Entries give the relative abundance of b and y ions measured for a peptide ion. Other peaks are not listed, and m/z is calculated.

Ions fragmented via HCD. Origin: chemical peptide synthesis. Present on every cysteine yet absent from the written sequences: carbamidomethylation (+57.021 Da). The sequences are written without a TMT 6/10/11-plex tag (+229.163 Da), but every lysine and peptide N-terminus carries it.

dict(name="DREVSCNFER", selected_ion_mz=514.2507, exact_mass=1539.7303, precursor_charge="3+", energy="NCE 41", peaks=[(175.119, 100.0, "y1"), (226.119, 5.0, "y3^2"), (251.153, 17.0, "b2^2"), (304.162, 8.0, "y2"), (315.674, 14.0, "b3^2"), (345.197, 15.0, "b1"), (365.208, 6.0, "b4^2"), (408.724, 11.0, "b5^2"), (451.230, 15.0, "y3"), (488.740, 21.0, "b6^2"), (545.761, 59.0, "b7^2"), (565.273, 24.0, "y4"), (598.777, 12.0, "y9^2"), (619.295, 10.0, "b8^2"), (630.341, 2.0, "b3"), (683.817, 13.0, "b9^2"), (725.304, 19.0, "y5"), (729.409, 2.0, "b4"), (812.336, 41.0, "y6"), (816.441, 1.0, "b5"), (911.404, 14.0, "y7"), (976.472, 1.0, "b6"), (1040.447, 9.0, "y8"), (1090.515, 8.0, "b7")])

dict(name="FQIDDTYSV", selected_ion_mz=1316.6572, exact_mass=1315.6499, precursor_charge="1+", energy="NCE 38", peaks=[(377.239, 79.0, "b1"), (505.297, 100.0, "b2"), (618.381, 14.0, "b3"), (733.408, 41.0, "b4"), (848.435, 66.0, "b5"), (949.483, 13.0, "b6"), (1112.546, 3.0, "b7")])

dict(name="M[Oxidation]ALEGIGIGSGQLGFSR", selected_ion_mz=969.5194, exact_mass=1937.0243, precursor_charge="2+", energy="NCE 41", peaks=[(175.119, 100.0, "y1"), (262.151, 22.0, "y2"), (377.206, 47.0, "b1"), (409.219, 14.0, "y3"), (448.243, 32.0, "b2"), (466.241, 43.0, "y4"), (561.327, 13.0, "b3"), (579.325, 30.0, "y5"), (689.360, 5.0, "y14^2"), (690.369, 18.0, "b4"), (707.383, 10.0, "y6"), (747.391, 21.0, "b5"), (764.405, 32.0, "y7"), (851.437, 16.0, "y8"), (860.475, 8.0, "b6"), (908.458, 40.0, "y9"), (917.496, 16.0, "b7"), (1021.543, 14.0, "y10"), (1030.580, 3.0, "b8"), (1078.564, 53.0, "y11"), (1087.602, 1.0, "b9"), (1174.634, 4.0, "b10"), (1191.648, 13.0, "y12"), (1231.655, 10.0, "b11"), (1248.670, 64.0, "y13"), (1359.714, 7.0, "b12"), (1377.712, 22.0, "y14"), (1472.798, 2.0, "b13"), (1490.796, 15.0, "y15"), (1561.833, 23.0, "y16")])

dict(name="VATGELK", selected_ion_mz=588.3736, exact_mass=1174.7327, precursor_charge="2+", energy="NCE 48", peaks=[(329.239, 100.0, "b1"), (376.276, 80.0, "y1"), (400.276, 64.0, "b2"), (489.360, 32.0, "y2"), (501.323, 17.0, "b3"), (558.345, 26.0, "b4"), (618.402, 10.0, "y3"), (675.424, 20.0, "y4"), (687.387, 39.0, "b5"), (776.472, 17.0, "y5"), (847.509, 22.0, "y6")])

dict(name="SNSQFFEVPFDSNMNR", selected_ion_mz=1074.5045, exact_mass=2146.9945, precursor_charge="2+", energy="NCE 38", peaks=[(175.119, 24.0, "y1"), (289.162, 6.0, "y2"), (317.202, 20.0, "b1"), (420.202, 5.0, "y3"), (431.245, 18.0, "b2"), (518.277, 19.0, "b3"), (534.245, 4.0, "y4"), (621.277, 100.0, "y5"), (646.336, 41.0, "b4"), (736.304, 7.0, "y6"), (793.404, 33.0, "b5"), (940.473, 20.0, "b6"), (980.425, 30.0, "y8"), (1069.515, 45.0, "b7"), (1079.494, 12.0, "y9"), (1168.584, 15.0, "b8"), (1208.536, 6.0, "y10"), (1355.605, 4.0, "y11")])

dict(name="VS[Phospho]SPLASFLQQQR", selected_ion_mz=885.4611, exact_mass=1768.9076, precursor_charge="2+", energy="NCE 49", peaks=[(175.119, 95.0, "y1"), (303.178, 24.0, "y2"), (329.239, 100.0, "b1"), (431.236, 19.0, "y3"), (496.237, 3.0, "b2"), (559.295, 13.0, "y4"), (583.269, 6.0, "b3"), (672.379, 9.0, "y5"), (793.406, 5.0, "b5"), (819.447, 6.0, "y6"), (906.479, 6.0, "y7"), (977.516, 6.0, "y8"), (1090.600, 3.0, "y9"), (1187.653, 10.0, "y10"), (1274.685, 3.0, "y11")])

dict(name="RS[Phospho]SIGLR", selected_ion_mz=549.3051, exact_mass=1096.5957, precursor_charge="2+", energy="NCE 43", peaks=[(175.119, 100.0, "y1"), (288.203, 5.0, "y2"), (345.224, 7.0, "y3"), (386.271, 21.0, "b1"), (405.707, 3.0, "b5^2"), (458.309, 7.0, "y4"), (545.341, 18.0, "y5")])

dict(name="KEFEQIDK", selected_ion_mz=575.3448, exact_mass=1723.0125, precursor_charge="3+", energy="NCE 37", peaks=[(294.218, 7.6, "b1^2"), (358.739, 52.8, "b2^2"), (376.276, 90.6, "y1"), (432.273, 22.6, "b3^2"), (491.303, 67.9, "y2"), (496.794, 71.7, "b4^2"), (560.824, 100.0, "b5^2"), (587.428, 7.6, "b1"), (604.387, 43.4, "y3"), (617.366, 22.6, "b6^2"), (674.879, 62.3, "b7^2"), (716.471, 11.3, "b2"), (732.445, 32.1, "y4"), (861.488, 17.0, "y5"), (863.539, 5.7, "b3"), (992.582, 18.9, "b4"), (1008.556, 17.0, "y6"), (1120.640, 17.0, "b5"), (1137.599, 11.3, "y7"), (1233.724, 3.8, "b6"), (1348.751, 7.6, "b7")])